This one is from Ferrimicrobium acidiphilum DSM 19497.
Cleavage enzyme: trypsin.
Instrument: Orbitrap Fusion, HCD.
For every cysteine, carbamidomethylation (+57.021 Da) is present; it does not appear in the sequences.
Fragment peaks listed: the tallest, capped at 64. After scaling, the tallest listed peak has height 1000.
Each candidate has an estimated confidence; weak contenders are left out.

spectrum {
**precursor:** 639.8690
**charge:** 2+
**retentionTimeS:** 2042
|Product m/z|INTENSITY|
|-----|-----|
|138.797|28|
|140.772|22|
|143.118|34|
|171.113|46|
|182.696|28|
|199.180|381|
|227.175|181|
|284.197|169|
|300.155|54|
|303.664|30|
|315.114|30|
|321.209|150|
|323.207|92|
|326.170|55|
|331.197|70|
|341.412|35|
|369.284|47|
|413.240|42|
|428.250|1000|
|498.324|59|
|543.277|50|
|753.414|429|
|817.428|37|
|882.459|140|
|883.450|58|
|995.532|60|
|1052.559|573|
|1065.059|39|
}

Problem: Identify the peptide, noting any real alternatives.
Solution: LLGLEPIDPPKS 0.99

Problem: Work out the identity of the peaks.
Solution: int(LG-CO) (143.118) | int(LG) (171.113) | a2 (199.180) | b2 (227.175) | b3 (284.197) | int(GLE) (300.155) | int(PPK) (323.207) | int(PID) (326.170) | y3 (331.197) | int(LGLE) (413.240) | y4 (428.250) | y5 (543.277) | y7 (753.414) | y8 (882.459) | y9 (995.532) | y10 (1052.559)